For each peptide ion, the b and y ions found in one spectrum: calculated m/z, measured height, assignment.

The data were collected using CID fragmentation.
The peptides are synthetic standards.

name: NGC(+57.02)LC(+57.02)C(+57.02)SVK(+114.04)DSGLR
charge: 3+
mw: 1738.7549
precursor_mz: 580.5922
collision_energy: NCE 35
Mz: [172.072,175.119,274.145,288.203,332.102,345.224,395.214,432.257,444.749,445.186,488.265,547.283,568.280,597.247,605.217,648.295,654.760,698.276,704.837,765.248,783.329,784.853,789.421,813.363,852.280,888.490,951.348,975.522,1135.552]
ab: [2.0,2.0,2.0,2.0,16.0,8.0,59.0,20.0,13.0,11.0,20.0,39.0,24.0,3.0,4.0,83.0,9.0,4.0,100.0,3.0,2.0,30.0,18.0,25.0,4.0,2.0,6.0,2.0,1.0]
ion: ["b2","y1","y5^2","y2","b3","y3","y6^2","y4","y7^2","b4","y8^2","y5","y9^2","b9^2","b5","y10^2","b10^2","b11^2","y11^2","b6","b13^2","y12^2","y6","y13^2","b7","y7","b8","y8","y9"]

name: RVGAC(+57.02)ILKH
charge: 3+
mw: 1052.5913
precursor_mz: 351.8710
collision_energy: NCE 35
Mz: [156.077,199.132,256.177,272.637,284.172,313.198,329.179,335.689,371.207,384.235,385.721,397.256,399.718,449.252,510.340,544.266,657.350,670.370,770.434]
ab: [100.0,9.5,17.5,15.9,12.7,19.0,4.8,28.6,3.2,63.5,3.2,63.5,3.2,6.3,38.1,69.8,15.9,3.2,9.5]
ion: ["y1","y3^2","b2","b5^2","y2","b3","b6^2","y5^2","y6^2","b4","b7^2","y3","y7^2","y8^2","y4","b5","b6","y5","b7"]

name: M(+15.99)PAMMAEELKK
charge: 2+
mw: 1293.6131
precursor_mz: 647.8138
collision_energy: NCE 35
Mz: [245.095,275.208,316.133,388.292,424.731,447.173,490.251,517.334,525.770,574.296,578.214,717.414,778.293,848.455,907.336,979.495,1020.420,1050.532,1147.585,1148.515]
ab: [35.3,11.8,29.4,35.3,5.9,29.4,17.7,35.3,64.7,52.9,47.1,52.9,17.7,88.2,23.5,100.0,35.3,47.1,23.5,35.3]
ion: ["b2","y2","b3","y3","y7^2","b4","y8^2","y4","y9^2","y10^2","b5","y6","b7","y7","b8","y8","b9","y9","y10","b10"]

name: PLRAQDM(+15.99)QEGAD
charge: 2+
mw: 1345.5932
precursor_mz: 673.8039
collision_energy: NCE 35
Mz: [205.082,211.144,262.103,367.245,391.146,414.705,438.282,478.735,519.205,543.256,566.341,568.735,571.767,607.285,625.278,666.240,681.368,781.267,828.403,909.325,956.462,980.363,1085.504,1136.464,1142.526]
ab: [1.0,2.0,5.0,34.0,14.0,5.0,7.0,11.0,9.0,79.0,37.0,3.0,60.0,100.0,10.0,7.0,30.0,5.0,12.0,1.0,25.0,8.0,15.0,6.0,2.0]
ion: ["y2","b2","y3","b3","y4","b7^2","b4","b8^2","y5","b9^2","b5","y10^2","b10^2","b11^2","y11^2","y6","b6","y7","b7","y8","b8","y9","b9","y10","b10"]

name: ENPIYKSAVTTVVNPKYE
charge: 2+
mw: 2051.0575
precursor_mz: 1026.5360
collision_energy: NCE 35
Mz: [311.124,341.146,439.219,454.230,501.766,536.271,575.311,602.814,610.830,617.293,650.314,652.348,654.346,718.393,745.388,749.383,758.904,799.925,807.430,832.420,848.451,856.467,871.478,903.457,904.993,949.499,953.009,962.015,1002.525,1050.547,1103.573,1149.615,1204.621,1220.652,1303.689,1307.684,1402.758,1435.779,1516.801,1598.842,1613.853,1711.927,1741.948,1808.979]
ab: [4.0,3.0,16.0,10.0,2.0,80.0,2.0,2.0,5.0,17.0,41.0,3.0,2.0,5.0,6.0,30.0,8.0,9.0,4.0,16.0,22.0,2.0,9.0,25.0,100.0,33.0,68.0,31.0,35.0,50.0,11.0,31.0,10.0,25.0,20.0,78.0,30.0,43.0,56.0,30.0,2.0,3.0,2.0,1.0]
ion: ["y2","b3","y3","b4","b9^2","y4","y10^2","b11^2","y11^2","b5","y5","b12^2","y12^2","y13^2","b6","y6","b14^2","y14^2","b15^2","b7","y7","y15^2","b16^2","b8","y16^2","y8","b17^2","y17^2","b9","y9","b10","y10","b11","y11","b12","y12","b13","y13","b14","y14","b15","y15","b16","y16"]

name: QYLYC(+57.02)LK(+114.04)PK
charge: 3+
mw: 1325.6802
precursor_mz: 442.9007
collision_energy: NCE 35
Mz: [147.113,244.166,292.129,300.197,380.213,405.213,461.744,486.303,518.286,542.268,568.277,590.795,599.388,728.307,759.418,841.391]
ab: [2.0,100.0,2.0,8.0,25.0,19.0,32.0,44.0,19.0,19.0,11.0,1.0,34.0,10.0,3.0,12.0]
ion: ["y1","y2","b2","y4^2","y5^2","b3","y6^2","y3","y7^2","b7^2","b4","b8^2","y4","b5","y5","b6"]

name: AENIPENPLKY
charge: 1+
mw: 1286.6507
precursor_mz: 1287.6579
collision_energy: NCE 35
Mz: [428.214,520.313,525.267,634.356,654.309,763.398,768.352,860.451,865.405,973.535,978.489,1087.578,1106.584,1216.621]
ab: [2.0,14.0,3.0,18.0,1.0,2.0,16.0,100.0,6.0,8.0,17.0,22.0,14.0,1.0]
ion: ["b4","y4","b5","y5","b6","y6","b7","y7","b8","y8","b9","y9","b10","y10"]

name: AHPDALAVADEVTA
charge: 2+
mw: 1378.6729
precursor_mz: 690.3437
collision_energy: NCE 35
Mz: [209.103,290.171,419.214,421.183,423.727,481.241,492.220,534.241,545.762,595.296,605.278,645.820,654.825,676.341,704.346,775.410,846.447,888.467,961.474,1090.516,1171.584,1189.585]
ab: [2.0,3.0,3.0,1.0,2.0,6.0,16.0,6.0,42.0,100.0,53.0,55.0,2.0,16.0,10.0,80.0,23.0,2.0,12.0,33.0,3.0,60.0]
ion: ["b2","y3","y4","b4","b9^2","b10^2","b5","y5","b11^2","b12^2","y6","b13^2","y13^2","b7","y7","b8","b9","y9","b10","b11","y12","b12"]

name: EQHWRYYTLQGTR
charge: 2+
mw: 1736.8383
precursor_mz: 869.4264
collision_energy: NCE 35
Mz: [333.188,395.167,461.247,574.331,581.247,582.765,639.307,672.346,675.378,703.336,731.847,737.348,740.876,782.371,804.905,838.442,900.411,1001.505,1063.474,1164.522,1277.606,1405.665,1462.686,1563.734]
ab: [3.0,4.0,4.0,7.0,2.0,2.0,4.0,5.0,8.0,3.0,1.0,8.0,8.0,2.0,100.0,37.0,2.0,24.0,5.0,2.0,6.0,4.0,1.0,5.0]
ion: ["y3","b3","y4","y5","b4","b8^2","b9^2","y10^2","y6","b10^2","b11^2","b5","y11^2","b12^2","y12^2","y7","b6","y8","b7","b8","b9","b10","b11","b12"]

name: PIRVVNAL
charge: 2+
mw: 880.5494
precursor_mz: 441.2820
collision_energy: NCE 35
Mz: [132.102,203.139,211.144,283.195,317.182,340.216,367.245,375.735,416.250,466.314,515.319,565.382,671.420,679.425,750.462,784.504]
ab: [6.0,12.0,4.0,4.0,15.0,31.0,53.0,100.0,2.0,7.0,3.0,37.0,17.0,32.0,38.0,3.0]
ion: ["y1","y2","b2","b5^2","y3","b6^2","b3","b7^2","y4","b4","y5","b5","y6","b6","b7","y7"]

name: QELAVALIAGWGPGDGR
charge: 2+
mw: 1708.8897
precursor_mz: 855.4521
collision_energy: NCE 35
Mz: [258.108,347.167,371.193,401.186,404.189,442.230,501.242,541.298,549.788,558.263,585.307,612.335,634.841,670.359,725.419,744.342,791.423,801.364,838.503,872.401,909.540,966.562,985.485,1098.569,1152.641,1169.606,1209.663,1268.675,1306.715,1339.712,1363.737,1452.796,1478.764,1535.785]
ab: [1.2,2.4,4.8,2.4,2.4,4.8,32.2,13.1,3.6,61.9,8.3,9.5,3.6,15.5,35.7,28.6,14.3,67.9,100.0,47.6,34.5,15.5,25.0,15.5,31.0,20.2,21.4,4.8,3.6,3.6,3.6,2.4,4.8,7.1]
ion: ["b2","y3","b3","y8^2","y4","b4","y5","b5","y11^2","y6","y12^2","b6","y13^2","y14^2","b7","y7","y16^2","y8","b8","y9","b9","b10","y10","y11","b11","y12","b12","y13","b13","y14","b14","y15","b15","b16"]

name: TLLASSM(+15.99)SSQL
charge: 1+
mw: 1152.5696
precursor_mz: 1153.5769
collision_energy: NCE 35
Mz: [399.260,434.225,486.292,573.324,581.260,668.292,720.360,755.324,807.392,826.361,894.424,939.445,1022.482]
ab: [2.0,2.0,3.0,3.0,13.0,19.0,14.0,34.0,18.0,32.0,18.0,55.0,100.0]
ion: ["b4","y4","b5","b6","y5","y6","b7","y7","b8","y8","b9","y9","b10"]

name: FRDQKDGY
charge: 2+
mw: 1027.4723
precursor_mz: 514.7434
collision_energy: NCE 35
Mz: [182.081,239.103,304.177,305.645,338.182,354.130,395.696,419.204,424.206,441.209,482.225,547.262,610.283,675.357,725.310,790.384,847.406]
ab: [16.0,19.0,13.0,3.0,8.0,8.0,100.0,91.0,65.0,5.0,20.0,25.0,24.0,74.0,13.0,31.0,6.0]
ion: ["y1","y2","b2","y5^2","b5^2","y3","b6^2","b3","b7^2","y7^2","y4","b4","y5","b5","y6","b6","b7"]